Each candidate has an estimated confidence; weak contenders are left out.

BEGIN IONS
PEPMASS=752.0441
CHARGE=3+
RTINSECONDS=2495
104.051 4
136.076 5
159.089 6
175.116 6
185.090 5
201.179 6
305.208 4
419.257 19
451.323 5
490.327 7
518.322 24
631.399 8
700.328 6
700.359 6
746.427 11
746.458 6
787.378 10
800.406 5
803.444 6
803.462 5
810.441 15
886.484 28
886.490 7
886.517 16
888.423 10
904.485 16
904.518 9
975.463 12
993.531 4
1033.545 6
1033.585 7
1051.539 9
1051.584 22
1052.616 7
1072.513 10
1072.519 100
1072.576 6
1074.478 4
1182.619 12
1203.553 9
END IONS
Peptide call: [iTRAQ8plex]-NVLDGTFMPSTSFTGGYR, confident
Mods: an iTRAQ 8-plex tag on the N-terminus
Molecular formula: C93[13C]7H152N25[15N]O31S
Calculated mass: 2253.1043 Da
Precursor error: +2.7 ppm
Intensity explained: 44%
Bonds covered: 13 of 17
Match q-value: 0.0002
Residues the ladder does not order: F13-Y17
Assignments:
ion	m/z
immonium M	104.051
immonium Y	136.076
y1	175.116
b1	419.257
a2	490.327
b2	518.322
b3	631.399
y6	700.328
b4	746.427
y7	787.378
b5	803.462
b6-H2O	886.490
y8	888.423
b6	904.518
y9	975.463
b7-H2O	1033.545
b7	1051.584
y10	1072.513
b8	1182.619
y11	1203.553

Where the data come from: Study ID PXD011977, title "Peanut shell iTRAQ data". Organism of origin: Arachis hypogaea. Sample details: run type: fraction series; material: shell; extract: high-pH reversed-phase peptide fraction; itraq channels: mixed treatment conditions. Protein digestion was performed with trypsin. Instrument | TripleTOF 5600.